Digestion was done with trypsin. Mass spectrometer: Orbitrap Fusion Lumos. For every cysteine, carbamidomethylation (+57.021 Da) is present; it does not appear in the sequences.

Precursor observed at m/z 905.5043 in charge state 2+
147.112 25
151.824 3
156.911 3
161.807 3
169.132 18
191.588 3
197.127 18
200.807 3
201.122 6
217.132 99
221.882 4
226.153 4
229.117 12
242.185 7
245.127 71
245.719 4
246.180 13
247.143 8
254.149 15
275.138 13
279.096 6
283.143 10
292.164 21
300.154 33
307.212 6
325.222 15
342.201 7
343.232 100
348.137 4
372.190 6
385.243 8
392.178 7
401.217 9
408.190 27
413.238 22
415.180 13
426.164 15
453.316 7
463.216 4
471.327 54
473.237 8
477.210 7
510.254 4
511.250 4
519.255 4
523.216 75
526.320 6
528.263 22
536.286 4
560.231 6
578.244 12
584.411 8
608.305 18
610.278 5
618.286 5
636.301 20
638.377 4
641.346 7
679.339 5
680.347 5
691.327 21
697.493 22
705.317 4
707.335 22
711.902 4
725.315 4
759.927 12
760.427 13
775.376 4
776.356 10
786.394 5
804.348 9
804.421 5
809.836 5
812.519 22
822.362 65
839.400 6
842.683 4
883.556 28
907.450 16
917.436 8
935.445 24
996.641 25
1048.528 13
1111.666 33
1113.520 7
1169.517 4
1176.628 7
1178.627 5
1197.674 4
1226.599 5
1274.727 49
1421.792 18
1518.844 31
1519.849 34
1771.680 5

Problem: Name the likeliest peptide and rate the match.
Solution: YKPFYDLADLIKPVK 0.99

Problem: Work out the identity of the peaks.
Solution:
  147.112 y1
  246.180 y2
  275.138 b2-NH3
  292.164 b2
  300.154 int. DLA
  325.222 y3-H2O
  342.201 int. DLI
  343.232 y3
  372.190 b3-NH3
  392.178 int. YDL
  408.190 int. PFY
  413.238 int. LADL
  415.180 int. DLAD
  426.164 int. FYD
  453.316 y4-H2O
  463.216 int. YDLA
  471.327 y4
  519.255 b4-NH3
  523.216 int. PFYD
  536.286 b4
  584.411 y5
  636.301 int. PFYDL
  697.493 y6
  707.335 int. PFYDLA
  759.927 y13^2
  760.427 y13^2 isotope
  812.519 y7
  883.556 y8
  996.641 y9
  1111.666 y10
  1113.520 b9
  1226.599 b10
  1274.727 y11
  1421.792 y12
  1518.844 y13
  1519.849 y13 isotope

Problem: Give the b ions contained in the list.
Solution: b2, b4, b9 and b10.

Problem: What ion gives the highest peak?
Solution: The ion at m/z 343.232 is y3, corresponding to the last 3 residues (PVK), charge 1+.

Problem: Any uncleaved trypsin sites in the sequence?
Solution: Missed cleavages: none.

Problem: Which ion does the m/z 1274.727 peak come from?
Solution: It is y11 at m/z 1274.727: the last 11 residues (YDLADLIKPVK), charge 1+.